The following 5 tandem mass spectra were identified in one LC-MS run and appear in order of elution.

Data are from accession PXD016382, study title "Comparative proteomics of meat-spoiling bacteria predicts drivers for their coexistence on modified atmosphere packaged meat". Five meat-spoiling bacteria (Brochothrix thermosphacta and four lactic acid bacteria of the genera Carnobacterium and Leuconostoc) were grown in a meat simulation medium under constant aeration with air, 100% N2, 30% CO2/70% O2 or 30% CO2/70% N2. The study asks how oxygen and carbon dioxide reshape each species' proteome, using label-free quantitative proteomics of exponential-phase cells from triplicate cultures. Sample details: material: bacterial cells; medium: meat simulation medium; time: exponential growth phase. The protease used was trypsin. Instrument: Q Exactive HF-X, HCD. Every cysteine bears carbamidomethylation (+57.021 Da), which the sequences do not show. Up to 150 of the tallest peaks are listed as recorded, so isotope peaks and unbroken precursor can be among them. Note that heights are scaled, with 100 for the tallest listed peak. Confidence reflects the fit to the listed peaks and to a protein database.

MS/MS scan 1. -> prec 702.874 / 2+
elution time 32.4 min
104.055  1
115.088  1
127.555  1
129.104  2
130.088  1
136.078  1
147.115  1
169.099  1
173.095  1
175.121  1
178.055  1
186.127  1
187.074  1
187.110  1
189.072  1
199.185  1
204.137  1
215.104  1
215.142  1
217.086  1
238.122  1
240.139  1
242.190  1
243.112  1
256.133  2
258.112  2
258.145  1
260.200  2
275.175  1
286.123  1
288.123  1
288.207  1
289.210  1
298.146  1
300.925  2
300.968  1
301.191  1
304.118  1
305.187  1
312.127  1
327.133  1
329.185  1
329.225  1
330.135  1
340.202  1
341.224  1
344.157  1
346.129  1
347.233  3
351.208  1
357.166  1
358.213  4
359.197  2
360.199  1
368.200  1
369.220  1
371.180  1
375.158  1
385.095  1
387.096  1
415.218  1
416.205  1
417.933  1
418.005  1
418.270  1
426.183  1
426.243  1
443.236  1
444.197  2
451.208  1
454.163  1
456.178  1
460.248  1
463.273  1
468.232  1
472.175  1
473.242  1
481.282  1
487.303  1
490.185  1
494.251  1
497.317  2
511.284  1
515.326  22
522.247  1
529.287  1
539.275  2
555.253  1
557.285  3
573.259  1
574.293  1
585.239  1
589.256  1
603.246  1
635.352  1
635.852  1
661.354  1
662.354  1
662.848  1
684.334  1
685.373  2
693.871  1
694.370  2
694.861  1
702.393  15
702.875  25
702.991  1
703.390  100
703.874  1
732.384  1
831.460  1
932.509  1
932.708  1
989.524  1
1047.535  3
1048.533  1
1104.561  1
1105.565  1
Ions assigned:
129.104 y1-H2O
130.088 y1-NH3
147.115 y1
186.127 y2-H2O
187.110 y2-NH3
204.137 y2
301.191 y3
340.202 y4-H2O
358.213 y4
473.242 y5
574.293 y6
661.354 b6
693.871 p-H2O++
694.370 p-NH3++
702.875 p++
732.384 b7
831.460 b8
932.509 b9
1047.535 b10
1048.533 b10 M+1
1104.561 b11
1105.565 b11 M+1
Suggested sequence: RAQTGFAVTDGPGK
Posterior probability: 99%
Backbone bonds with an ion: 8 of 13

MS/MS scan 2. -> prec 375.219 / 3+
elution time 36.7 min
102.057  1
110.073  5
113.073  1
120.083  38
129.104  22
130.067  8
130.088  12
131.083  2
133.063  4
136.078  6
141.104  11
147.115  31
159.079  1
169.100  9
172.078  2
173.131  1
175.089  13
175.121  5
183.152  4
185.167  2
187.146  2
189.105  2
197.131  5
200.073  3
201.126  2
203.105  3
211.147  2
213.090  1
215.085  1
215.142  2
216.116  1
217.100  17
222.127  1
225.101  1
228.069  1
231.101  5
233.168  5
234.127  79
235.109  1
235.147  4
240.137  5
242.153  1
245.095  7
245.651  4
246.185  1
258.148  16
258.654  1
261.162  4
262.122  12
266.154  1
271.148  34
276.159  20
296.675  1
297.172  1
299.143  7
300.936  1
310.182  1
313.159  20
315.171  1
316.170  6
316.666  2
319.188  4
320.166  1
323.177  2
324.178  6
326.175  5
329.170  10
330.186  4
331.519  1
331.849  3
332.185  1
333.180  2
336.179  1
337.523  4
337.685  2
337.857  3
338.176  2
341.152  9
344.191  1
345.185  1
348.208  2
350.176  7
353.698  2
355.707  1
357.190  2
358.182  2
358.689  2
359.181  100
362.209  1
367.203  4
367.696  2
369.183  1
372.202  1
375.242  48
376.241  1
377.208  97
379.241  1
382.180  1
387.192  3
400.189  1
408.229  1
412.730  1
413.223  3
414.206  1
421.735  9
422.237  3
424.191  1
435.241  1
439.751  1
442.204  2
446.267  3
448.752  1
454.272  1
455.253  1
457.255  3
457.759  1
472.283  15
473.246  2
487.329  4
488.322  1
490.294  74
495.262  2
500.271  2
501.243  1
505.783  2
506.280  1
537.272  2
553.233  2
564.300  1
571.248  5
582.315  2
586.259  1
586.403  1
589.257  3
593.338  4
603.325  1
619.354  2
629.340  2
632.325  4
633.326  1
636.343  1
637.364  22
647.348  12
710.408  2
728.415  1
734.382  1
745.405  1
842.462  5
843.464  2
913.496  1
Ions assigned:
110.073 immonium H
120.083 immonium F
131.083 y2++
133.063 y1
183.152 a2
211.147 b2
261.162 y2
316.666 y5++
337.523 y9+++
337.857 y9+++ M+1
379.241 b4
408.229 y3
412.730 y7-H2O++
413.223 y7-NH3++
421.735 y7++
422.237 y7++ M+1
457.255 y8++
457.759 y8++ M+1
495.262 y4
505.783 y9++
506.280 y9++ M+1
632.325 y5
633.326 y5 M+1
745.405 y6
842.462 y7
843.464 y7 M+1
913.496 y8
Suggested sequence: IPAPIHSFKN
Posterior probability: 90%
Backbone bonds with an ion: 9 of 9

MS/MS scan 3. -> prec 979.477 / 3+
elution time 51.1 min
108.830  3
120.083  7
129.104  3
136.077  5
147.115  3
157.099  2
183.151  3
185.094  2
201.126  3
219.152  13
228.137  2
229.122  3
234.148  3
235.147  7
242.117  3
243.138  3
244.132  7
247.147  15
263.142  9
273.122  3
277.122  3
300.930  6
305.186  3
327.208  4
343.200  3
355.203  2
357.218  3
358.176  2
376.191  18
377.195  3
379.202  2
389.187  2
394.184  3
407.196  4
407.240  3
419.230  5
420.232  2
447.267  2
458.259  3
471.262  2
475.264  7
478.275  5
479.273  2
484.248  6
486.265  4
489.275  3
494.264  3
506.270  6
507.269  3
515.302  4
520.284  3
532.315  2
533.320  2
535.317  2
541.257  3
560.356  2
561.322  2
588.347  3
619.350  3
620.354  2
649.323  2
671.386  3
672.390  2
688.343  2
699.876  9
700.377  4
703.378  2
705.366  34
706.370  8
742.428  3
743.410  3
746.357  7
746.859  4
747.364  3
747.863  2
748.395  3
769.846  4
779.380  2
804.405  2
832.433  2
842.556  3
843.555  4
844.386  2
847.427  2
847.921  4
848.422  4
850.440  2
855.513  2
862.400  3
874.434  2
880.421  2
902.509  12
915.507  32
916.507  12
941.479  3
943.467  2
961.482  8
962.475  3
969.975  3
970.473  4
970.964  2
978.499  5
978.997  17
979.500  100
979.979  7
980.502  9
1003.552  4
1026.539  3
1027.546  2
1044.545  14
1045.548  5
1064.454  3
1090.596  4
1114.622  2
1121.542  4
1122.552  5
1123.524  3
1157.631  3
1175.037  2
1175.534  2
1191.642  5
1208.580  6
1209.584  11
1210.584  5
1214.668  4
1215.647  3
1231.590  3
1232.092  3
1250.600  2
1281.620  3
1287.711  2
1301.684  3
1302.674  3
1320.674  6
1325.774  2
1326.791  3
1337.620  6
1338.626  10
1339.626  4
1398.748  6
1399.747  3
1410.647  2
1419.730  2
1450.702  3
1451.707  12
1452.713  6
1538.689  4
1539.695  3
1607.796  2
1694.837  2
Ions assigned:
120.083 immonium F
129.104 y1-H2O
136.077 immonium Y
147.115 y1
219.152 a2
242.117 internal PSG
247.147 b2
355.203 internal PSGI
376.191 b3
377.195 b3 M+1
447.267 a4
458.259 y8++
475.264 b4
484.248 internal PSGIE
486.265 internal LDEK
489.275 internal FEVL
494.264 y4
588.347 b5
688.343 y6-NH3
699.876 y13++
700.377 y13++ M+1
703.378 b6
705.366 y6
706.370 y6 M+1
769.846 b13++
915.507 y8
916.507 y8 M+1
1026.539 y9-H2O
1027.546 y9-H2O M+1
1044.545 y9
1045.548 y9 M+1
1157.631 y10
1175.037 y21++
1175.534 y21++ M+1
1214.668 y11
1231.590 y22++
1232.092 y22++ M+1
1301.684 y12
1337.620 b11
1398.748 y13
1399.747 y13 M+1
1538.689 b13
1539.695 b13 M+1
Suggested sequence: VFEVLDEKDM[Oxidation]DNSPSGIEPIPNSPYK
Posterior probability: 90%
Backbone bonds with an ion: 15 of 25

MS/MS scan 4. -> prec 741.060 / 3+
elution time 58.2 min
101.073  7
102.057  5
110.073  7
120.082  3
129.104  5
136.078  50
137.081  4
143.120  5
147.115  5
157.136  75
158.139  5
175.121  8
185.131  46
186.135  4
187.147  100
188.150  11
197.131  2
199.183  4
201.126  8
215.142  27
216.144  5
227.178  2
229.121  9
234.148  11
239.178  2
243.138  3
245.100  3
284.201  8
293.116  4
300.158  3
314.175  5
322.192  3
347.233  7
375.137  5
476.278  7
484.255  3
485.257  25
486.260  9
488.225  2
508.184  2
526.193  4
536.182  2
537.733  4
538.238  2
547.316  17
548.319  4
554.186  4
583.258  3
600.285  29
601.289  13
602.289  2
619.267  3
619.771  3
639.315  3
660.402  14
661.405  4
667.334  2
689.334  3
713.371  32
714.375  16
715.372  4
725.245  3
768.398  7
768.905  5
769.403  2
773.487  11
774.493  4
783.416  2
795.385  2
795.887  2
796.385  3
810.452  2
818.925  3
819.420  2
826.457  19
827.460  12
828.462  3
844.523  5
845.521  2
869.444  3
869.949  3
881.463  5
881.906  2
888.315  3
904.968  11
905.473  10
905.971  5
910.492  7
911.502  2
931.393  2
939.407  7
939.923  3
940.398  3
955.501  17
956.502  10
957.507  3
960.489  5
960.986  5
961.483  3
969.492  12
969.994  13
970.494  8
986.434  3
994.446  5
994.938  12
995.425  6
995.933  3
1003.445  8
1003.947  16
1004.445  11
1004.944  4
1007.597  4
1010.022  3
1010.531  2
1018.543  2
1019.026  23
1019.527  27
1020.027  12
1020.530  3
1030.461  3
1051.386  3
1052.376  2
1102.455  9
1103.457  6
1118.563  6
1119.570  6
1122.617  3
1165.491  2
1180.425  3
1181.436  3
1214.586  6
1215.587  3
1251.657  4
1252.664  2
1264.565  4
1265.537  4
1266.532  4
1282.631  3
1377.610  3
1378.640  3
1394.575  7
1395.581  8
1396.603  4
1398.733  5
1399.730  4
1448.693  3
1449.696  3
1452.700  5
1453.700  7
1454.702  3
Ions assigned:
102.057 immonium E
110.073 immonium H
120.082 immonium F
129.104 y1-H2O
136.078 immonium Y
137.081 immonium Y M+1
147.115 y1
157.136 a2
158.139 a2 M+1
185.131 b2
186.135 b2 M+1
199.183 internal LL-CO
201.126 internal LS
227.178 internal LL
229.121 internal VE
234.148 y2
243.138 internal EL
284.201 b3
300.158 internal VEA
314.175 internal LAE
322.192 y6-NH3++
347.233 y3
476.278 y4
547.316 y5
548.319 y5 M+1
660.402 y6
661.405 y6 M+1
689.334 b12++
768.398 y13++
768.905 y13++ M+1
769.403 y13++ M+2
773.487 y7
774.493 y7 M+1
818.925 y14++
819.420 y14++ M+1
844.523 y8
845.521 y8 M+1
869.444 y15++
869.949 y15++ M+1
904.968 y16++
905.473 y16++ M+1
905.971 y16++ M+2
960.489 y17-H2O++
960.986 y17-H2O++ M+1
961.483 y17-H2O++ M+2
969.492 y17++
969.994 y17++ M+1
970.494 y17++ M+2
1007.597 y9
1010.022 y18-H2O++
1010.531 y18-H2O++ M+1
1019.026 y18++
1019.527 y18++ M+1
1020.027 y18++ M+2
1020.530 y18++ M+3
1122.617 y10
1214.586 b11
1215.587 b11 M+1
1251.657 y11
1252.664 y11 M+1
1398.733 y12
1399.730 y12 M+1
1448.693 b13
1449.696 b13 M+1
Suggested sequence: AIVEATTHFEDYALLAELSK
Posterior probability: 99%
Backbone bonds with an ion: 18 of 19
Another precursor seems to contribute: TLEDDGHGNYYEIIDYFR, 3+, precursor 740.68. Ions: y1 175.121, b2 215.142, y3 485.257, y4 600.285, y5 713.371, y6 826.457, y7 955.501, b10 1102.455, y8 1118.563, b12 1394.575, y11 1452.700

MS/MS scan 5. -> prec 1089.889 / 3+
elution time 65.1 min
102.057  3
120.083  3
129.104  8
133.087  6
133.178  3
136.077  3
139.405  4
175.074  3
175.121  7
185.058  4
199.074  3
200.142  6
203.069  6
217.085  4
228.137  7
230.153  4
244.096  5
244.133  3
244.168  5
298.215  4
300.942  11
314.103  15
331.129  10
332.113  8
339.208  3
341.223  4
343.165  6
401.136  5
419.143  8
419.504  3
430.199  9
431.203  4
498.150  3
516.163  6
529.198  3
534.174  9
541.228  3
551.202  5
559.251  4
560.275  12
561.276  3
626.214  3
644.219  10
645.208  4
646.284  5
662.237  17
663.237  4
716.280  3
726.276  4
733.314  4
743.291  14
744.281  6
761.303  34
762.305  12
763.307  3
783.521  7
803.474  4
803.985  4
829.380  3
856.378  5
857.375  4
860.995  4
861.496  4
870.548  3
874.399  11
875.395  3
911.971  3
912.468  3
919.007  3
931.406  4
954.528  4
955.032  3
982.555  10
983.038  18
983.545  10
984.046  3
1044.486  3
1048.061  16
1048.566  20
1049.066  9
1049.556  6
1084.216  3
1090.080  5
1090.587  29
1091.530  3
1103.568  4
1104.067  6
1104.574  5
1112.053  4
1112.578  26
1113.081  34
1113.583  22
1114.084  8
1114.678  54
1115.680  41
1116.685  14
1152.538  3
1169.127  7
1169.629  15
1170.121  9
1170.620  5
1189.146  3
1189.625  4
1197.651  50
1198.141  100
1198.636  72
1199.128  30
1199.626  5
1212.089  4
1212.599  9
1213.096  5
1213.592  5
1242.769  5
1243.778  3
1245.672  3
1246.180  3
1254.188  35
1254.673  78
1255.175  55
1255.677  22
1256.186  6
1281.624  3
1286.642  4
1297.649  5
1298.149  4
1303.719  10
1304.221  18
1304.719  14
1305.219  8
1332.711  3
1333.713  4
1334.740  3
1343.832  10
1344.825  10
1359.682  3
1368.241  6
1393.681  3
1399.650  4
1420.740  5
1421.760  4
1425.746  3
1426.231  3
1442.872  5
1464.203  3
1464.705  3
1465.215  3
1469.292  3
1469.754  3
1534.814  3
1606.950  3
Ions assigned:
102.057 immonium E
120.083 immonium F
136.077 immonium Y
175.074 a2
175.121 y1
185.058 b2-H2O
203.069 b2
244.096 internal GAD
298.215 internal LIA
314.103 b3-H2O
331.129 internal SDQ
332.113 b3
341.223 internal QVI
343.165 internal DQV
401.136 b4-H2O
419.143 b4
430.199 internal SDQV
431.203 internal GLEM
516.163 b5-H2O
534.174 b5
644.219 b6-H2O
645.208 b6-NH3
662.237 b6
663.237 b6 M+1
733.314 a7
743.291 b7-H2O
744.281 b7-NH3
761.303 b7
762.305 b7 M+1
763.307 b7 M+2
783.521 y7
803.474 y14++
856.378 b8-H2O
857.375 b8-H2O M+1
860.995 y15++
861.496 y15++ M+1
870.548 y8
874.399 b8
875.395 b8 M+1
931.406 b9
982.555 y18++
1044.486 b10
1048.061 y19++
1048.566 y19++ M+1
1049.066 y19++ M+2
1084.216 p-NH3+++
1103.568 y20-H2O++
1104.067 y20-H2O++ M+1
1104.574 y20-H2O++ M+2
1112.578 y20++
1113.081 y20++ M+1
1113.583 y20++ M+2
1114.084 y20++ M+3
1114.678 y10
1115.680 y10 M+1
1116.685 y10 M+2
1169.127 y21++
1169.629 y21++ M+1
1170.121 y21++ M+2
1170.620 y21++ M+3
1197.651 y22++
1242.769 y11
1243.778 y11 M+1
1245.672 y23-NH3++
1246.180 y23-NH3++ M+1
1254.188 y23++
1303.719 y24++
1304.221 y24++ M+1
1304.719 y24++ M+2
1305.219 y24++ M+3
1343.832 y12
1344.825 y12 M+1
1442.872 y13
Suggested sequence: DSESDQVIGLEMGADDYVTKPFSPLTLIAR
Posterior probability: 99%
Backbone bonds with an ion: 20 of 29